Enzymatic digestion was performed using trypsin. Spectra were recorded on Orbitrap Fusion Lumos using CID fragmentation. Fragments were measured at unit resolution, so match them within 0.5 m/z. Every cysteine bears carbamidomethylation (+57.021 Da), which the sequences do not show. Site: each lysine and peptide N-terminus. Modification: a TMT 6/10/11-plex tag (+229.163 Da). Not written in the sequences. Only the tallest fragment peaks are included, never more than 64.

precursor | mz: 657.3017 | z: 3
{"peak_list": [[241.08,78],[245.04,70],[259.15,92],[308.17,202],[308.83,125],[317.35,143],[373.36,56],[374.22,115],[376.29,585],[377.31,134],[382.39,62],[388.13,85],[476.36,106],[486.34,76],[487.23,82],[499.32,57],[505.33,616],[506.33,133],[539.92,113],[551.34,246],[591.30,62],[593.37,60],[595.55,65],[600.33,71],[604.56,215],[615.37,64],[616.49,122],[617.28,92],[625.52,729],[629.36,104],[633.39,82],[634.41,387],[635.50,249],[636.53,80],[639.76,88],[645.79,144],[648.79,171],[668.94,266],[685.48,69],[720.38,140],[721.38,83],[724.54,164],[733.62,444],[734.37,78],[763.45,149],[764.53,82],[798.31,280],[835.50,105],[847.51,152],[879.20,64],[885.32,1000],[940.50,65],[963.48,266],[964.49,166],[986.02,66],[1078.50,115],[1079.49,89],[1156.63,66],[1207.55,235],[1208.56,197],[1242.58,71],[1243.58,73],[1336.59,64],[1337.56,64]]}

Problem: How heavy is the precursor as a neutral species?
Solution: With 1.00728 as the proton mass, (m/z − 1.00728) × 3 = 1968.883 Da.

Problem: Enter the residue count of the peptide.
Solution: 12 residues long.

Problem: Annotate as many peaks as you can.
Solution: 376.29 y1+, 382.39 y4++, 476.36 b2+, 505.33 y2+, 506.33 y2+ 13C, 539.92 b7++, 591.30 b3+, 604.56 b8++, 616.49 y3-H2O+, 625.52 y8++, 634.41 y3+, 668.94 b9++, 720.38 b4+, 721.38 b4+ 13C, 724.54 b10-H2O++, 733.62 b10++, 763.45 y4+, 764.53 y4+ 13C, 798.31 b11++, 835.50 b5+, 963.48 b6+, 964.49 b6+ 13C, 1078.50 b7+, 1079.49 b7+ 13C, 1207.55 b8+, 1208.56 b8+ 13C, 1336.59 b9+, 1337.56 b9+ 13C

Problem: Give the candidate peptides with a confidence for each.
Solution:
  M[Oxidation]VDEDQDEEEEK, near certain, 99%

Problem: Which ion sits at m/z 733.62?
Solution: The identity of the m/z 733.62 peak is b10++: the first 10 residues (MVDEDQDEEE), charge 2+.

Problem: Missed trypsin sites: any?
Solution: No site was missed.

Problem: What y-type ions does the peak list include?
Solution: y1, y2, y3, y4 and y8.